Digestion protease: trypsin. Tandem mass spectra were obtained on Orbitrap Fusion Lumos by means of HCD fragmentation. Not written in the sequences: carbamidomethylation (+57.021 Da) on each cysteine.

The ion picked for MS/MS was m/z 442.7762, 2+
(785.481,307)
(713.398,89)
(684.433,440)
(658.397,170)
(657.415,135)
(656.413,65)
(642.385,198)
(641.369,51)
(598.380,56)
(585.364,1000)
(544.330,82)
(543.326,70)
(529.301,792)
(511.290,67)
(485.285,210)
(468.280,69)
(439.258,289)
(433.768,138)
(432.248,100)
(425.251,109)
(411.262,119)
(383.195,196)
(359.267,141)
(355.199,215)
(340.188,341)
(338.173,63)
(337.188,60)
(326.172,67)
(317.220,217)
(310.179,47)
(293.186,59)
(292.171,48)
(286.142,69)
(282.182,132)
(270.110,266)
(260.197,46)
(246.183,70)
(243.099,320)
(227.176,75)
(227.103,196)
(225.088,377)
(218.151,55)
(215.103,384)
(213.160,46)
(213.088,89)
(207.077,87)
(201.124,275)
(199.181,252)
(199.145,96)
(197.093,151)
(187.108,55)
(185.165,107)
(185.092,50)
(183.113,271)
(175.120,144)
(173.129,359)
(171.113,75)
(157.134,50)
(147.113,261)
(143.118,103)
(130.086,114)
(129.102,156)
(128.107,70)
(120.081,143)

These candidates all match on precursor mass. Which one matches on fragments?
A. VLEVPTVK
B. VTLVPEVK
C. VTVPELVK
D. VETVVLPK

C - VTVPELVK. Matched b and y ions: 4 for A, 5 for B, 8 for C and 2 for D.

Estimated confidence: 0.99
Assignments:
mz,ion
129.102,y1-H2O
130.086,y1-NH3
147.113,y1
173.129,a2
183.113,b2-H2O
201.124,b2
246.183,y2
282.182,b3-H2O
293.186,y5^2+
326.172,VPE internal
340.188,PEL internal
359.267,y3
433.768,precursor-H2O^2+
439.258,VPEL internal
585.364,y5
684.433,y6
785.481,y7